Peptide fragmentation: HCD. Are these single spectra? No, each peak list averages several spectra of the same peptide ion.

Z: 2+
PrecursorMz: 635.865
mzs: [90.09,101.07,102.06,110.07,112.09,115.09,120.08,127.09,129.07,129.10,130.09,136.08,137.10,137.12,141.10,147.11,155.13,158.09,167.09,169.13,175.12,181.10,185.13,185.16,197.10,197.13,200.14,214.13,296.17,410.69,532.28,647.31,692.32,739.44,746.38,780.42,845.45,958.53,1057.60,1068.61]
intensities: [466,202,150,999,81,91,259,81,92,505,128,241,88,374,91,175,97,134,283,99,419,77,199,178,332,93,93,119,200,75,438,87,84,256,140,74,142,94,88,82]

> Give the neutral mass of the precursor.
1269.715 Da, i.e. (m/z − 1.00728) × 2.

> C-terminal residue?
Arginine (R)

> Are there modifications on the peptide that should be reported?
No.

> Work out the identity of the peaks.
* 175.12 = y1 +R
* 532.28 = y6
* 647.31 = y7 +D
* 746.38 = y8 +V
* 845.45 = y9 +V
* 958.53 = y10 +L
* 1057.60 = y11 +V
* 214.13 = b2 +GR
* 739.44 = b7
* 158.09 = y1-NH3
* 197.10 = b2-NH3
* 296.17 = b3-NH3
* 112.09 = imm. R-NH3

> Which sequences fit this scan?
* GRVLVVDGGGSVR (very strong, 99%)

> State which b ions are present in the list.
b2 and b7.

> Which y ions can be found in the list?
y1, y6, y7, y8, y9, y10 and y11.